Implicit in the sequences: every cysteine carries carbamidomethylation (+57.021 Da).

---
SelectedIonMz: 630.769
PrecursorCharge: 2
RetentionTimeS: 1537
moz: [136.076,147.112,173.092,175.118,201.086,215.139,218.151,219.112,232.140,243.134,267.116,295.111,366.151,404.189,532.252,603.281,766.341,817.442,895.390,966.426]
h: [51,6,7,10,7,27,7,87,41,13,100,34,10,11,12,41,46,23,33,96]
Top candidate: YMAEYAQGDGR (prob. 99%)
Molecular formula: C53H77N15O19S | Backbone bonds with an ion: 8 of 10 | Residues the ladder does not order: Y1-M2, G8-D9
Peak assignments:
136.076 → Imm-Y
173.092 → int AE-CO
175.118 → y1
201.086 → int AE
232.140 → y2
267.116 → a2
295.111 → b2
366.151 → b3
404.189 → y4
532.252 → y5
603.281 → y6
766.341 → y7
895.390 → y8
966.426 → y9

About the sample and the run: Sample conditions: organism: Medusavirus; material: purified virus particles; extract: whole virion proteins, tryptic digest; genome: AP018495. Cleaved with trypsin. Mass spectrometer used: Q Exactive Plus.